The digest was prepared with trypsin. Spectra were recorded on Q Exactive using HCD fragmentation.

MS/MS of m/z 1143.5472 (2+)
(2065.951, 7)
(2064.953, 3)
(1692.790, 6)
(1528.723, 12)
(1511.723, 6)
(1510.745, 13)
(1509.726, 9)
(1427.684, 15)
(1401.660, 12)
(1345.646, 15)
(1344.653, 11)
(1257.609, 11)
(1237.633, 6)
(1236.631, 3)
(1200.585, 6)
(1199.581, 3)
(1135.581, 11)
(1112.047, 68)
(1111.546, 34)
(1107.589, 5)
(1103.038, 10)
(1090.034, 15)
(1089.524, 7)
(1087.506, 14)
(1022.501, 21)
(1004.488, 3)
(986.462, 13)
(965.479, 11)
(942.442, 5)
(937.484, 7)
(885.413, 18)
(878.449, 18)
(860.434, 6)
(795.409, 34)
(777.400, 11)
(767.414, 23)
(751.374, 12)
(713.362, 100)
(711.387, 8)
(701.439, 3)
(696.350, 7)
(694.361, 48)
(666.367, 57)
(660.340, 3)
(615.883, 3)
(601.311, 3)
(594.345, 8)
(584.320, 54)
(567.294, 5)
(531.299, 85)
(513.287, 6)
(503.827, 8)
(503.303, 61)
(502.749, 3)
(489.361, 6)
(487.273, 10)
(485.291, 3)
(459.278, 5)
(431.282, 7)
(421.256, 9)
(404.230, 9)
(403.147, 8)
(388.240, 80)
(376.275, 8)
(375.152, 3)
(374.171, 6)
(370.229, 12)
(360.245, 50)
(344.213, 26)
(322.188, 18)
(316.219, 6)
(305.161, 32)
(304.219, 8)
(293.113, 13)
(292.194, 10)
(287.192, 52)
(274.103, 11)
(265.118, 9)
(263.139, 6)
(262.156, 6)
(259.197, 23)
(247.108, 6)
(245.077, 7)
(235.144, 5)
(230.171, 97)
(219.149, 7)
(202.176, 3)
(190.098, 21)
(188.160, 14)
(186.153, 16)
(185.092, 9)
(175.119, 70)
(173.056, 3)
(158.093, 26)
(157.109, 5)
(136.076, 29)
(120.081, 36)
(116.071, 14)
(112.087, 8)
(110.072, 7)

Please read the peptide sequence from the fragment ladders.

The precursor ion at m/z 1143.5472 carries charge 2+, so its neutral mass is 2285.080 Da.

y series, C-terminal residue first, counted from water plus a proton (19.018):
y1 175.119: +156.101 = R
y2 322.188: +147.069 = F
y3 421.256: +99.068 = V
y4 584.320: +163.064 = Y
y5 713.362: +129.042 = E
y7 885.413: +172.051 = a gap that fits D + G (order open)
y8 986.462: +101.049 = T
y9 1087.506: +101.044 = T
y10 1200.585: +113.079 = L/I
y11 1257.609: +57.024 = G
y12 1344.653: +87.044 = S
From the last y ion up to MH+: 941.43 = an unassigned stretch

With a proton (1.007) as the starting point, the b ladder from the N-terminus reads:
b1 287.192: +286.185 = G with the terminal +229.16
b2 388.240: +101.048 = T
b3 531.299: +143.059 = E(+14.02)
b4 694.361: +163.062 = Y
b5 795.409: +101.048 = T
b6 942.442: +147.033 = M(+15.99)
b? 1199.581: +257.139 = a gap that fits R + T (order open)

That gives [TMT6plex]-GTE[Methyl]YTM[Oxidation]SGLTT<gap 172.051>EYVFR; these steps do not settle the rest. L stands for leucine or isoleucine, which have the same mass.

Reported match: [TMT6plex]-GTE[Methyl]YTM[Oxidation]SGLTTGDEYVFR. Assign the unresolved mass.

Gap 172.051 -> GD (172.048)
Total: 2285.072 Da calculated, 2285.080 Da from the precursor.

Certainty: 90%
Fragment annotation:
112.087  immonium R-NH3
120.081  immonium F
136.076  immonium Y
157.109  y1-H2O
158.093  y1-NH3
173.056  internal GD
175.119  y1
230.171  tag ion
235.144  internal YV-CO
245.077  internal DE
247.108  internal YT-H2O
259.197  a1
263.139  internal YV
265.118  internal YT
274.103  internal TGD
287.192  b1
293.113  internal EY
305.161  y2-NH3
322.188  y2
360.245  a2
370.229  b2-H2O
375.152  internal TTGD
388.240  b2
403.147  internal TGDE
404.230  y3-NH3
421.256  y3
503.303  a3
513.287  b3-H2O
531.299  b3
567.294  y4-NH3
584.320  y4
666.367  a4
694.361  b4
713.362  y5
767.414  a5
777.400  b5-H2O
795.409  b5
878.449  b6-CH4SO
885.413  y7
942.442  b6
965.479  b7-CH4SO
986.462  y8
1022.501  b8-CH4SO
1087.506  y9
1111.546  precursor-CH4SO²⁺
1112.047  precursor-CH4SO²⁺ 13C
1135.581  b9-CH4SO
1199.581  b9
1200.585  y10
1236.631  b10-CH4SO
1257.609  y11
1344.653  y12
1345.646  y12 13C
1427.684  y13-CH4SO
1509.726  b13-CH4SO
1528.723  y14-CH4SO